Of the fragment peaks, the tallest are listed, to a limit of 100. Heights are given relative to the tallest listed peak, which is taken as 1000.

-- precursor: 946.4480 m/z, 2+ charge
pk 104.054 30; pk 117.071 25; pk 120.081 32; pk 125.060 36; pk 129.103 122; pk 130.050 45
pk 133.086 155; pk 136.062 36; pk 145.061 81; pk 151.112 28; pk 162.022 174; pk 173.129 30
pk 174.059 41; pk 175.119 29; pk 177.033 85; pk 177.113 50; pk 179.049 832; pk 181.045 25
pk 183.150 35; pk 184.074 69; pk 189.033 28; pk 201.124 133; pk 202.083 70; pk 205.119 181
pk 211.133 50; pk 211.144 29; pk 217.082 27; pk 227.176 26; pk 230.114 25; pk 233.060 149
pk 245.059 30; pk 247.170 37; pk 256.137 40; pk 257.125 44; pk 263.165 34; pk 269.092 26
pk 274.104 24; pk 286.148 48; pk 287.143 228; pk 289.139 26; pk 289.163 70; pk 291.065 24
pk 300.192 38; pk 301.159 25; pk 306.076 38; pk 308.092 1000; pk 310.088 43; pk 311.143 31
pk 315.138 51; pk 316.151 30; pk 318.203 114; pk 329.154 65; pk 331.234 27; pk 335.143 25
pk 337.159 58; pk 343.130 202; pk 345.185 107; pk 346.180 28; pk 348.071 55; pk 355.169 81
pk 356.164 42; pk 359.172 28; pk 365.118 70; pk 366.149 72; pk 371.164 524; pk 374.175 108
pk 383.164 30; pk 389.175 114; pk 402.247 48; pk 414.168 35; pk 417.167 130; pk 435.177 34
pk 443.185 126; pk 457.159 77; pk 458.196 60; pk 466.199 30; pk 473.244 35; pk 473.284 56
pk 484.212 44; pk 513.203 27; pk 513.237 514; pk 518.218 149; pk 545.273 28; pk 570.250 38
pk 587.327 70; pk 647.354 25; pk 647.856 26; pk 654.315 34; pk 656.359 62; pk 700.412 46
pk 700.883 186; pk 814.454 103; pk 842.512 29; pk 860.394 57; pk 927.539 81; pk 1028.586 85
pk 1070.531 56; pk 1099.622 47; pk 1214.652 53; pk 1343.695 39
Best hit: SGGMSEEDATLNLNAINR
Match confidence: 0.90
Formula: C75H126N24O31S; Monoisotopic mass: 1890.8742 Da; Error: +3.9 ppm; Explained intensity: 11%; Bonds covered: 14 of 17; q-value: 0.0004; Neutral mass: 1890.881 Da; Residues whose order the peaks leave open: S1-G2, M4-E6
Marked peaks: 814.454 y7; 1028.586 y9; 145.061 b2; 927.539 y8; 202.083 b3; 587.327 y5; 289.163 y2; 184.074 b3-18; 473.284 y4; 1214.652 y11; 402.247 y3; 1099.622 y10; 700.412 y6; 1343.695 y12; 104.054 immonium M; 175.119 y1

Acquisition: Sample: Mus musculus. Heat-stabilized tissue extracted with 0.5% acetic acid or 6 M urea, 10 kDa MWCO filtration, C8 StageTips, no reduction/alkylation; nano-LC C18 160 min gradient on Q Exactive/QE HF, top6 HCD DDA. Protease: none. Ions fragmented via HCD.